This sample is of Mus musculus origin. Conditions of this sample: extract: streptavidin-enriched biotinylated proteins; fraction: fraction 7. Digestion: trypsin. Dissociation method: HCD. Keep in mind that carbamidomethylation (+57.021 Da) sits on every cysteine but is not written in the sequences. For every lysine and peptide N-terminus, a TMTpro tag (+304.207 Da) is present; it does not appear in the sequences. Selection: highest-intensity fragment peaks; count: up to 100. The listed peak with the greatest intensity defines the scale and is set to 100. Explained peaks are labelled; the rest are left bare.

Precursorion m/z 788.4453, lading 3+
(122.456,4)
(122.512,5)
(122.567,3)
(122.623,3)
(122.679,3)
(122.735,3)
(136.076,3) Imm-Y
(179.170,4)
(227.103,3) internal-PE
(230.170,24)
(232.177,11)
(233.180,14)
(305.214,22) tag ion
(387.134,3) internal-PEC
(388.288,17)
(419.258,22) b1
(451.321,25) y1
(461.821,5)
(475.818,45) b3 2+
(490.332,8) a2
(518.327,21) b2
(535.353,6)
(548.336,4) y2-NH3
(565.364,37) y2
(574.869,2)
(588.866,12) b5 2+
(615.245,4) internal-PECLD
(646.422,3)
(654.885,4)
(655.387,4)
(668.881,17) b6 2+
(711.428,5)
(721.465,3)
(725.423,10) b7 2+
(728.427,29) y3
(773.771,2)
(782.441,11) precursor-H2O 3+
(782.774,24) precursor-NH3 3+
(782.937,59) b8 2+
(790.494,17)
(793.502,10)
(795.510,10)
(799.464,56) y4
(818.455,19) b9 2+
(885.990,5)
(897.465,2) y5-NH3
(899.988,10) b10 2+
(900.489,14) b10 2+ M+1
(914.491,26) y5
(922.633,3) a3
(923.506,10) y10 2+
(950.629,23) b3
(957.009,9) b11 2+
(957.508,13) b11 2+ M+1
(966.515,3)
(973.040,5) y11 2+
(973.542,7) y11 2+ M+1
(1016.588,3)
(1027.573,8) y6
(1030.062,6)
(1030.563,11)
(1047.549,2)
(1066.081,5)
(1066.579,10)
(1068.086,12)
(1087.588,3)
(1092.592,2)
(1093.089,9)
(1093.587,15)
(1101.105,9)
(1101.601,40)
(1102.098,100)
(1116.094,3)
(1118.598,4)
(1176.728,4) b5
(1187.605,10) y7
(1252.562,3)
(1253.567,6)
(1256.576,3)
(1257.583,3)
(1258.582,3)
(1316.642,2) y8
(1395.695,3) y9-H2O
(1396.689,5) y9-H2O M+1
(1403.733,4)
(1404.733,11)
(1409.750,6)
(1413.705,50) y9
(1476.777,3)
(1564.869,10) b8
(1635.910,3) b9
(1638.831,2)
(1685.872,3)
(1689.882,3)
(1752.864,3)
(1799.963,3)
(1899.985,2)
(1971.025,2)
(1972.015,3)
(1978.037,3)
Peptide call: NVKPECLDAYNK
Assignment confidence: 99%
PTMs: only the fixed ones
Molecular formula: C86[13C]21H174N20[15N]6O30S
Calculated monoisotopic mass: 2362.3137 Da
Precursor mass error: +0.2 ppm
Share of listed intensity explained: 58%
Source protein: Protein NipSnap homolog 2 (Nipsnap2, O55126)
Organism: Mus musculus